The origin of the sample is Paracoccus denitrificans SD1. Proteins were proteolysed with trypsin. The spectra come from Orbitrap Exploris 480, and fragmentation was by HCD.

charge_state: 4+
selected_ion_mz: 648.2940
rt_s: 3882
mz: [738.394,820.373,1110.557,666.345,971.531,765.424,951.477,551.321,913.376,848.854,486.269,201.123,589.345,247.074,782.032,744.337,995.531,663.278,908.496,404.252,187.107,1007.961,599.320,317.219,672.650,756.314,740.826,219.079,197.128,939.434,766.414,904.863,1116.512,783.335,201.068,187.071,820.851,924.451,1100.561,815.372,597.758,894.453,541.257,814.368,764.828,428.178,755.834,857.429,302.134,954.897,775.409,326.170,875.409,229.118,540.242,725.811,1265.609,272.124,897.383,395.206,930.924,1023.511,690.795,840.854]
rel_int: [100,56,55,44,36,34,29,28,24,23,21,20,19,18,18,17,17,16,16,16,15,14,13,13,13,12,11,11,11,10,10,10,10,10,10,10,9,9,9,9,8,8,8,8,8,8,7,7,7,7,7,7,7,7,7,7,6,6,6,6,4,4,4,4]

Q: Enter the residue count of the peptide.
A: Its length is 22 residues.

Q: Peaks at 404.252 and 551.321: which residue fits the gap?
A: Peak-to-peak difference 147.069; matches phenylalanine (F), residue mass 147.068.

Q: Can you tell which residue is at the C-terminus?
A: Lysine, K.

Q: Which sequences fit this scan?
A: MDLSEHEDRPDWQGEVDFSGLK
Confidence: 0.99

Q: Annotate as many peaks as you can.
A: 187.071 int. GE, 201.123 int. LS, 219.079 a2, 229.118 int. DL, 247.074 b2, 317.219 y3, 404.252 y4, 551.321 y5, 663.278 b11^2, 666.345 y6, 744.337 y19^3, 756.314 b12^2, 782.032 y20^3, 820.373 y21^3, 848.854 b14^2, 894.453 y8, 904.863 b15-17^2, 913.376 b15^2, 930.924 y16-17^2, 939.434 y16^2, 951.477 y9, 1007.961 y17^2, 1265.609 y11
Probably mixed in: VPEPVADPLGFR, charge 2, m/z 648.85; its peaks: 197.128 b2, 326.170 b3, 589.345 y5, 775.409 y7, 971.531 y9